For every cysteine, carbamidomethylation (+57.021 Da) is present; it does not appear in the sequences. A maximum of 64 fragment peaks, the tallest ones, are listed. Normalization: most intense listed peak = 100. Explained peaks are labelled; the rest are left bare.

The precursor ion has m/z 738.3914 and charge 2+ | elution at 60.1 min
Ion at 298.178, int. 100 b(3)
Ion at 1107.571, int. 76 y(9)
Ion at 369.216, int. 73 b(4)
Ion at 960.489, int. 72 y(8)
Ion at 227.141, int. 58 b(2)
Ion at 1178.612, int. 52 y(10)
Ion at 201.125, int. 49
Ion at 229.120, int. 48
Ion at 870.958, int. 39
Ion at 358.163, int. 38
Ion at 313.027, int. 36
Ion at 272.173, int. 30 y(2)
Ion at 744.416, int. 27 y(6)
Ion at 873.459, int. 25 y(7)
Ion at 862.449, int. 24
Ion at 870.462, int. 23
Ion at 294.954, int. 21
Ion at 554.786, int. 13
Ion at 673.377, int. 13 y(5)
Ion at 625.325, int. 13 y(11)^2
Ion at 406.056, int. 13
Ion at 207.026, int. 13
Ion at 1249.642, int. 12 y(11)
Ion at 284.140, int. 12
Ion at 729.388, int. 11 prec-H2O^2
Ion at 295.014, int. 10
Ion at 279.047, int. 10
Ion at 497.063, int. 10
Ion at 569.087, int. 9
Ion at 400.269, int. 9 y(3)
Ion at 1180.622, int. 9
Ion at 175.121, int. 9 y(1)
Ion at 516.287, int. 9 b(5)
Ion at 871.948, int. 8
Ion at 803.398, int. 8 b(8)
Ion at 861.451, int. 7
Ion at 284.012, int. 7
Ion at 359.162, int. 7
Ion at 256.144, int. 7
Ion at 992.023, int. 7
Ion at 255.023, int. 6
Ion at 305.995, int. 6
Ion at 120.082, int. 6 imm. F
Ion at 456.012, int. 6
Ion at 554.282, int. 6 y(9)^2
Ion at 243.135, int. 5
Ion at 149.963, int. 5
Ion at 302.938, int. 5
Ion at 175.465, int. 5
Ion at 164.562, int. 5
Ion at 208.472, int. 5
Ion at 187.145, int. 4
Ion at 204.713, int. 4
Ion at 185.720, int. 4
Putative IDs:
1. [+42.0106]-ALAAFSEASWKPR - confident, 99%
Mass error: +7.7 ppm | Bond coverage: 10 of 12 | Protein's organism: Homo sapiens | Neutral mass: 1474.768 Da | Order not shown by the fragments: A1-L2, S9-W10

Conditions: The biological source of the sample is Homo sapiens. Fragmentation: HCD.